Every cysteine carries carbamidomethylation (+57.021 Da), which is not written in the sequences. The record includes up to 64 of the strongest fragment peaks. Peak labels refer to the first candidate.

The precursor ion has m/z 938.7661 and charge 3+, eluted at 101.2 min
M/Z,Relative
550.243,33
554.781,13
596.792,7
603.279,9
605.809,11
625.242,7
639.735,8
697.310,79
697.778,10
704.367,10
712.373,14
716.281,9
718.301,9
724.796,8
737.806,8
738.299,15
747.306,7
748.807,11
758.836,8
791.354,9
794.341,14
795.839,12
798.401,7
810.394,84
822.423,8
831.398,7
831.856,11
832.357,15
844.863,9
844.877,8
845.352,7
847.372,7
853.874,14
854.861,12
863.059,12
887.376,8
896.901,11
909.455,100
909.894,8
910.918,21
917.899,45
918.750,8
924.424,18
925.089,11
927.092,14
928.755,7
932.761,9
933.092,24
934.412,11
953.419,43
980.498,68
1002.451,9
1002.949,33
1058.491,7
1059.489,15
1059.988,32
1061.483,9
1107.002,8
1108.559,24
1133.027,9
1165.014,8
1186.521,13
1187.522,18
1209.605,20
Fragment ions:
  550.243 y4
  697.310 y5 +F
  810.394 y6 +I
  909.455 y7 +V
  980.498 y8 +A
  917.899 b15²⁺
  953.419 b16²⁺ +A
  1002.949 b17²⁺ +V
  1059.489 b18²⁺ +I
  1133.027 b19²⁺ +F
  932.761 parent-H2O³⁺
  933.092 parent-NH3³⁺
  1059.988 b18²⁺ M+1
Suggested sequence: M[Oxidation]DTLCDLYETM[Oxidation]SITKAVIFCNTR
Probability: 0.60

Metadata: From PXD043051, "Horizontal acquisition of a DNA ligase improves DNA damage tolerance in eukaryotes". The sample originates from Adineta vaga. Recorded for this sample: material: whole animal soluble protein extract. Digestion protease: trypsin. The data come from timsTOF Pro.